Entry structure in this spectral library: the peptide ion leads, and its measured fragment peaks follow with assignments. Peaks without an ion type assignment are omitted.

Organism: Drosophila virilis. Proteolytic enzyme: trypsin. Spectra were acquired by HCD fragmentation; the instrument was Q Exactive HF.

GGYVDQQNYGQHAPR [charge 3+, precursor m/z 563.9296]
136.076 100 imm. Y
175.120 7 y1
244.093 6 internal DQ
250.120 2 a3
272.171 16 y2
278.114 18 b3
343.209 10 y3
414.712 2 y7 2+
480.268 7 y4
527.251 7 y9-NH3 2+
591.277 10 y10-NH3 2+
648.789 7 y11-NH3 2+
657.302 15 y11 2+
665.348 18 y6
706.838 6 y12 2+
828.415 7 y7
942.456 11 y8
1070.506 7 y9
Confidence: confident